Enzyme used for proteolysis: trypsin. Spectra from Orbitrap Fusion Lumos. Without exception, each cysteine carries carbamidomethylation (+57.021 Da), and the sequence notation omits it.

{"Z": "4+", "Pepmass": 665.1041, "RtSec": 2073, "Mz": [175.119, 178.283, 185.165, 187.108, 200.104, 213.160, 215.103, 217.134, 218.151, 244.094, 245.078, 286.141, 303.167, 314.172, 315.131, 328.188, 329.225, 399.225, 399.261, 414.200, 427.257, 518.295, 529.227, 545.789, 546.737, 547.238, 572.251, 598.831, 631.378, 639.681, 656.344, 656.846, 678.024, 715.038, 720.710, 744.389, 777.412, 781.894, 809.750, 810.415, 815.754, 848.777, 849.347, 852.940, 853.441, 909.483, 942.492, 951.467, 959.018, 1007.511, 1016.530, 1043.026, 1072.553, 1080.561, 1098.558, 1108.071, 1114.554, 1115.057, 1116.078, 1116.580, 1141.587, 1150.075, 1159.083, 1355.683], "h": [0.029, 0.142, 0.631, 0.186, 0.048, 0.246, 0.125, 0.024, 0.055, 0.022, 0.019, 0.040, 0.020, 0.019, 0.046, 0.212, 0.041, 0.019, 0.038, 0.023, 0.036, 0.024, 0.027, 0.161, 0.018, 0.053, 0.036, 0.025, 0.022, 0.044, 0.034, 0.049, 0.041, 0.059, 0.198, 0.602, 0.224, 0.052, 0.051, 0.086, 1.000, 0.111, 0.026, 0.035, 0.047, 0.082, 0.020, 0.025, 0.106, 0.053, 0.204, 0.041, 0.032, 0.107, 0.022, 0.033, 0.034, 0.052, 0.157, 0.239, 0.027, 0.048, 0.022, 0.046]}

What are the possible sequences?
  LVDVAQDVIIRETDCGTDRGILAK | firm

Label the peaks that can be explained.
  185.165 a2
  187.108 int(VD-CO)
  200.104 int(AQ)
  213.160 b2
  215.103 int(VD)
  218.151 y2
  244.094 int(QD)
  286.141 int(DVA)
  314.172 int(VDV)
  315.131 int(AQD)
  328.188 b3
  329.225 y6++
  399.261 a4
  414.200 int(DVAQ)
  427.257 b4
  545.789 y10++
  639.681 y17+++
  678.024 y18+++
  720.710 y19+++
  744.389 y20+++
  777.412 y21+++
  815.754 y22+++
  848.777 y23+++
  852.940 y15++
  853.441 y15++ isotope
  909.483 y16++
  959.018 y17++
  1016.530 y18++
  1072.553 y10-H2O
  1080.561 y19++
  1116.078 y20++
  1116.580 y20++ isotope

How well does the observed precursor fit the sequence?
The error is +0.7 ppm relative to the theoretical m/z of 665.1036.

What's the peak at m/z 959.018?
The m/z 959.018 peak is y17++, meaning the last 17 residues (VIIRETDCGTDRGILAK), charge 2+.